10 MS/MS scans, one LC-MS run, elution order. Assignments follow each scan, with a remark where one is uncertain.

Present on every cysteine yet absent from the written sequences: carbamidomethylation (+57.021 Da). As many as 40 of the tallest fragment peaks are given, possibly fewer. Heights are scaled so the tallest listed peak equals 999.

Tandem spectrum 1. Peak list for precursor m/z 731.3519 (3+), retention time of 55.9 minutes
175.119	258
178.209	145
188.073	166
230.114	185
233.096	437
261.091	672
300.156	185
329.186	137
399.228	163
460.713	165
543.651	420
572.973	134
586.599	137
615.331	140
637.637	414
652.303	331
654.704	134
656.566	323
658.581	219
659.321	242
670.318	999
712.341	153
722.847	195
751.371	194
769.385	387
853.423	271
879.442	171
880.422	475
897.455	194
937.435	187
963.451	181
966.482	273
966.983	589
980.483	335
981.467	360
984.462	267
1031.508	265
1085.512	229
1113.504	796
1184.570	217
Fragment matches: 175.119 (y1); 670.318 (y6); 769.385 (y7); 897.455 (y8); 980.483 (y9); 966.482 (y18(2+)); 261.091 (b2); 659.321 (b5); 984.462 (b9); 1113.504 (b10); 712.341 (b13(2+)); 652.303 (y6-H2O); 751.371 (y7-H2O); 879.442 (y8-H2O); 880.422 (y8-NH3); 963.451 (y9-NH3); 233.096 (a2); 1085.512 (a10); 966.983 (y18(2+) M+1)
Interpretation: MELERPGGNEVT[Dehydrated]QVGSTSYR - possible

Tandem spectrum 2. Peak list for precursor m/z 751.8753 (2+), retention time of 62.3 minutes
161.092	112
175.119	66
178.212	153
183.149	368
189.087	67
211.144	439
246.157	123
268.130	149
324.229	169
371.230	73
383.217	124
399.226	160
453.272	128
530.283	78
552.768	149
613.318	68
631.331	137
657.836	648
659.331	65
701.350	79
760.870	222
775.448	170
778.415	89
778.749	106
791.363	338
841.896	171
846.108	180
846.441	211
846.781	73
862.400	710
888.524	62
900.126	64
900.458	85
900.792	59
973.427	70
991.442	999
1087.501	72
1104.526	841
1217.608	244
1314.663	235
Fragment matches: 246.157 (y2); 383.217 (y3); 530.283 (y4); 631.331 (y5); 791.363 (y6); 862.400 (y7); 991.442 (y8); 1104.526 (y9); 552.768 (y9(2+)); 1217.608 (y10); 1314.663 (y11); 657.836 (y11(2+)); 701.350 (y12(2+)); 189.087 (b2); 399.226 (b4); 613.318 (y5-H2O); 973.427 (y8-H2O); 1087.501 (y9-NH3); 268.130 (b3-H2O); 161.092 (a2); 371.230 (a4); 183.149 (int PL-CO); 211.144 (int PL); 324.229 (int PLL); 453.272 (int PLLE)
Interpretation: TSPLLEACTFHRA - confident
Error: +0.9 ppm; Matched intensity: 79%

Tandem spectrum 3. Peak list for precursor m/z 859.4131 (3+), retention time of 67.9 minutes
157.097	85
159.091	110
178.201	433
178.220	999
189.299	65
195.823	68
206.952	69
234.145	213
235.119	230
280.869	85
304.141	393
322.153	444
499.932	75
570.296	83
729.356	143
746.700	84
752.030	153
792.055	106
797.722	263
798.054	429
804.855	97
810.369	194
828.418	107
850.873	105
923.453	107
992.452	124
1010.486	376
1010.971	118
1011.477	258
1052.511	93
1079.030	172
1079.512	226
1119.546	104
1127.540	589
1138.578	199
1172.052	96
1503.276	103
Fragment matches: 234.145 (y2); 810.369 (y7); 923.453 (y8); 1010.486 (y9); 1138.578 (y10); 1079.030 (y18(2+)); 1127.540 (y19(2+)); 752.030 (y19(3+)); 797.722 (y20(3+)); 322.153 (b3); 304.141 (b3-H2O); 157.097 (a2); 798.054 (y20(3+) M+1)
Interpretation: SPHPPEKCVEEFKSLTSCLDSK selected as M+1 - probable
Matched intensity: 48%

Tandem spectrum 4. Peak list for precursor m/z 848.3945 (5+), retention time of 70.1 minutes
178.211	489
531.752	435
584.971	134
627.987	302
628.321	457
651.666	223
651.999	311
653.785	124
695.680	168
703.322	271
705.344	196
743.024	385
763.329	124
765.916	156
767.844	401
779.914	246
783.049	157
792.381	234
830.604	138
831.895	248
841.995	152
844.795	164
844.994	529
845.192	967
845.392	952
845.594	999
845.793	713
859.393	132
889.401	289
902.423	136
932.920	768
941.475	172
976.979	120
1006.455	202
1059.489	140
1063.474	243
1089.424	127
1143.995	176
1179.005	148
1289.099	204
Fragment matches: 531.752 (y8(2+)); 653.785 (y10(2+)); 703.322 (y11(2+)); 767.844 (y12(2+)); 831.895 (y13(2+)); 889.401 (y14(2+)); 932.920 (y15(2+)); 1006.455 (y16(2+)); 1063.474 (y17(2+)); 1179.005 (y19(2+)); 779.914 (b12(2+)); 584.971 (b14(3+)); 941.475 (b15(2+)); 627.987 (b15(3+)); 651.666 (b16(3+)); 743.024 (b18(3+)); 859.393 (b21(3+)); 1059.489 (b26(3+)); 844.795 (prec-H2O(5+)); 844.994 (prec-NH3(5+)); 628.321 (b15(3+) M+1); 651.999 (b16(3+) M+1); 845.192 (prec-NH3(5+) M+1); 845.392 (prec-NH3(5+) M+2); 845.594 (prec-NH3(5+) M+3)
Interpretation: YRYAYLLRPSQFHGEACNFSDKEVEDCVTNRPCR - possible

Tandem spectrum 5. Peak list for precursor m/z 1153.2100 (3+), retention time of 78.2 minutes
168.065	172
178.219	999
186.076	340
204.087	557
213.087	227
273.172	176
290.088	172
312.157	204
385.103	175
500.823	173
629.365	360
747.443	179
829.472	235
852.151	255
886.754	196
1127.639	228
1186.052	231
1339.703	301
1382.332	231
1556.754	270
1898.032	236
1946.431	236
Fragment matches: 629.365 (y6); 829.472 (y8); 1127.639 (y11); 1339.703 (y13); 1556.754 (y15); 1186.052 (y24(2+))
Interpretation: DASPDVTTADIGANSPDATTGCPDVQASLPDAKAK selected as M+1 - possible

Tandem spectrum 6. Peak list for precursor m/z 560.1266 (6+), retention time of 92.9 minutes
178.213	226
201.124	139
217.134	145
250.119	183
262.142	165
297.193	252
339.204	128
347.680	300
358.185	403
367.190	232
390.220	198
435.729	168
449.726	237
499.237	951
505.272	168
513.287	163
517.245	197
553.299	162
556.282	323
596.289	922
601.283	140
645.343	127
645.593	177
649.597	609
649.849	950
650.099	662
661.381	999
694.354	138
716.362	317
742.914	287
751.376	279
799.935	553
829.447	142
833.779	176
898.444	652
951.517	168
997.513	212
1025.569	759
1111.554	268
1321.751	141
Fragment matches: 262.142 (y2); 553.299 (y4); 716.362 (y5); 829.447 (y6); 1025.569 (y8); 513.287 (y8(2+)); 1321.751 (y11); 661.381 (y11(2+)); 742.914 (y12(2+)); 799.935 (y13(2+)); 951.517 (y16(2+)); 517.245 (b4); 339.204 (b3-H2O); 499.237 (b4-H2O); 250.119 (b4-H2O(2+)); 596.289 (b5-H2O); 201.124 (a2); 297.193 (int PAK); 694.354 (int PLRPDN[Deamidated])
Interpretation: EVKCPFPLRPDN[Deamidated]GFVNYPAKPVLYYKDK - likely; else EVKCPFPLR[Deamidated]PDNGFVNYPAKPVLYYKDK - unlikely

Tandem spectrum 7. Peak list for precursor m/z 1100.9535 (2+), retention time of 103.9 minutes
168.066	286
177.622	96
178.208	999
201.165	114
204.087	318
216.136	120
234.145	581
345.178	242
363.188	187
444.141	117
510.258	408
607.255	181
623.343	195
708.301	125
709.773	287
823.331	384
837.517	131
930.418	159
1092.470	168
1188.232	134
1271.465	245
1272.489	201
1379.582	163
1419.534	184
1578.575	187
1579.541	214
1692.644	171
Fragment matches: 234.145 (y2); 363.188 (y3); 510.258 (y4); 623.343 (y5); 823.331 (b8); 1271.465 (b12); 1578.575 (b14); 216.136 (y2-H2O); 345.178 (y3-H2O); 607.255 (b6-H2O); 708.301 (b7-H2O)
Interpretation: M[Oxidation]FGSSVTD[Dehydrated]CSSNFCLFESK - unlikely; else M[Oxidation]FGS[Dehydrated]SVTDCSSNFCLFESK - unlikely; else M[Oxidation]FGSS[Dehydrated]VTDCSSNFCLFESK - unlikely; else M[Oxidation]FGSSVT[Dehydrated]DCSSNFCLFESK - unlikely

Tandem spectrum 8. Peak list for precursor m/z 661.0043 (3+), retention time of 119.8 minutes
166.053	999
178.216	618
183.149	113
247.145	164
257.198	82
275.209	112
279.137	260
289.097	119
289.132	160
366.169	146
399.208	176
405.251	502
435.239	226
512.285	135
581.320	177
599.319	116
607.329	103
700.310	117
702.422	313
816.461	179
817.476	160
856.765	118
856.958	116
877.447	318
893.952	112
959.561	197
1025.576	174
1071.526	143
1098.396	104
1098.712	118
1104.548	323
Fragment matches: 166.053 (y1); 279.137 (y2); 366.169 (y3); 877.447 (y8); 405.251 (b3); 702.422 (b6); 816.461 (b7); 1104.548 (b9); 289.097 (int CQ); 399.208 (int PLGM); 599.319 (int PLGMIS); 700.310 (int PTVNCQ)
Interpretation: KIYPTVNCQPLGMISLM[Oxidation] - probable
Error: +1.4 ppm; Matched intensity: 53%

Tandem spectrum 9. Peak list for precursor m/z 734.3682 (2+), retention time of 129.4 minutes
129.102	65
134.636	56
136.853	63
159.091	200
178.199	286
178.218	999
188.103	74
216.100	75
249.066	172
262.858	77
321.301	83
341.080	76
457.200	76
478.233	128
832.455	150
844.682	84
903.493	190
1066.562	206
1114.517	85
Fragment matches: 478.233 (y4); 832.455 (y8); 903.493 (y9); 1066.562 (y10); 216.100 (b2); 129.102 (y1-H2O); 188.103 (a2); 159.091 (W immonium)
Interpretation: NTWYAAGILSFD[Dehydrated]K - unlikely; else NTWYAAGILS[Dehydrated]FDK - unlikely

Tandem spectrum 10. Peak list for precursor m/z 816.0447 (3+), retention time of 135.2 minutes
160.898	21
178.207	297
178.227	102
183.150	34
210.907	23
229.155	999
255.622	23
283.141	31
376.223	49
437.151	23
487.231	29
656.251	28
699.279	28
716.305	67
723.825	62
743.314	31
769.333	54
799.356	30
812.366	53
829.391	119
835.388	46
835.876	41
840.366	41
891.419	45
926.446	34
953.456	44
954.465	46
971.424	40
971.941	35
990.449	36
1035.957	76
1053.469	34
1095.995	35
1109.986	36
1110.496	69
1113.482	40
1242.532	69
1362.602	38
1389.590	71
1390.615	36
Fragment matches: 229.155 (y2); 376.223 (y3); 487.231 (b4); 716.305 (b6); 829.391 (b7); 926.446 (b8); 799.356 (b14(2+)); 891.419 (b16(2+)); 971.424 (b17(2+)); 1035.957 (b18(2+)); 971.941 (y17-NH3(2+)); 283.141 (b3-H2O); 699.279 (b6-NH3); 812.366 (b7-NH3); 1242.532 (b11-H2O); 437.151 (int CEF); 656.251 (int PCSSSH)
Interpretation: N[Deamidated]GKWNDIPCSSSHLALCEFPI - likely

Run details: Organism(s): Macaca mulatta. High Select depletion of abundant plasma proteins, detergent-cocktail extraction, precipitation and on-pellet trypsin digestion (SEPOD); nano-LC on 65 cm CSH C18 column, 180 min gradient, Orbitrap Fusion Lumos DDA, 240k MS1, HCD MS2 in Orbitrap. Conditions of this sample: material: depleted plasma; health: cortical injury of primary motor cortex; time: 14 days after injury (before second infusion). Enzymatic digestion was performed using trypsin. MS/MS on Orbitrap Fusion Lumos, fragmentation by HCD.